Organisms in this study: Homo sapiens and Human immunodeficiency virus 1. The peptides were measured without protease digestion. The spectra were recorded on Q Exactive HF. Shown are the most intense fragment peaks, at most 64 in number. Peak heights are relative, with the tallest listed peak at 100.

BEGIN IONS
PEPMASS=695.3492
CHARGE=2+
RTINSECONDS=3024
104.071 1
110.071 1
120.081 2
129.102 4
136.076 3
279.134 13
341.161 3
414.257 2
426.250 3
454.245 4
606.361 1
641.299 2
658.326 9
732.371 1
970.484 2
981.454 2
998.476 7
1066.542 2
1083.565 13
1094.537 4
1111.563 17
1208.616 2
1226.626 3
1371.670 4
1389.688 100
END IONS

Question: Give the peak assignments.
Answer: 279.134 y2 +PY; 732.371 y6; 414.257 b3 +RTR; 658.326 b5 +ED; 998.476 b8 +GPW; 1111.563 b9 +I; 1208.616 b10 +P; 641.299 b5-NH3; 981.454 b8-NH3; 1094.537 b9-NH3; 970.484 a8; 1083.565 a9; 1389.688 parent; 341.161 internal GPW; 454.245 internal GPWI; 136.076 imm(Y)

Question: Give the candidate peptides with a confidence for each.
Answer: RTREDGPWIPY [firm]

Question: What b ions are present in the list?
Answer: b3, b5, b8, b9 and b10.

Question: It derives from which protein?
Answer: Laminin subunit gamma-1 (LAMC1, P11047, Homo sapiens), residues 165 to 175.